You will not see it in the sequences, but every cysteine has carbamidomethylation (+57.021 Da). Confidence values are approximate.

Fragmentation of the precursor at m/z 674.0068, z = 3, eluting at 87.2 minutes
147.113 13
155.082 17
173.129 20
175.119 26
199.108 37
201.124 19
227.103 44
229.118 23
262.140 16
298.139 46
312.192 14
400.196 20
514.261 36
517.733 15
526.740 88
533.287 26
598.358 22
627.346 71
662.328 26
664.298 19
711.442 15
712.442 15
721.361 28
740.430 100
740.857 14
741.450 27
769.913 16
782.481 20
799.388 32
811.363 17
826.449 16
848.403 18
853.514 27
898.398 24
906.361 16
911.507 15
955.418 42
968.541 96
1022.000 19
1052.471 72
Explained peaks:
mz,ion
147.11,y1
262.14,y2
664.30,y5
811.36,y6
898.40,y7
955.42,y8
1052.47,y9
526.74,y9^2
514.26,b4
627.35,b5
740.43,b6
853.51,b7
968.54,b8
517.73,y9-H2O^2
155.08,int PG
201.12,int ID-CO
229.12,int ID
Peptide: ERIDLLLDPGSFCELDK [99%]
Calculated mass: 2018.9983 Da
Mass error: +0.1 ppm
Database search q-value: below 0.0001
Protein: Propionyl-CoA carboxylase beta chain (pccB, Q1DDA0)
Residues: 43-59
Residues whose order the peaks leave open: E1-D4, C13-L15
Probably co-isolated: ASKPTLLAPEALQSFLSQHTEWKHEGGMIR/5 at m/z 673.35, with y1 175.12, y5 533.29, b6 598.36, y6 662.33, b7 711.44, b8 782.48, y7 799.39

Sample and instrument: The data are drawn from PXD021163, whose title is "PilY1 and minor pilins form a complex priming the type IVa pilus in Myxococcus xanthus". Sample: Myxococcus xanthus DK 1622. Recorded for this sample: strain: DK1622 derivative. The digest was prepared with trypsin. The data come from Q Exactive.